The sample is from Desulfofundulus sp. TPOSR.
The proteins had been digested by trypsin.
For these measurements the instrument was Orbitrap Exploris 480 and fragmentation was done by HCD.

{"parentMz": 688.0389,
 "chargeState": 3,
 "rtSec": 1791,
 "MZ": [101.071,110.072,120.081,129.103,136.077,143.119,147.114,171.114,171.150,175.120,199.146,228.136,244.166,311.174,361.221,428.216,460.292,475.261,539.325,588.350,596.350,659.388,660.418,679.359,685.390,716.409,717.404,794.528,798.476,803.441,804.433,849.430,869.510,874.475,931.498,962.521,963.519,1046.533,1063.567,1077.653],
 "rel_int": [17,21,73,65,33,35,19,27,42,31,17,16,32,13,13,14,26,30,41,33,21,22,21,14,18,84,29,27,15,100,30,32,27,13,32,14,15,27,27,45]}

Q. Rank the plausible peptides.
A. VAGTDKILAFDGASGALNVSR
Estimated confidence: 0.99
Other possibilities: n/a

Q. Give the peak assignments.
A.
mz,ion
803.44,y8
716.41,y7
120.08,immonium F
143.12,a2
588.35,y5
931.50,y10
175.12,y1
475.26,y4
171.11,b2
1046.53,y11
869.51,b9
659.39,y6
685.39,b7
228.14,b3
798.48,b8
361.22,y3
874.48,y9
311.17,b4-18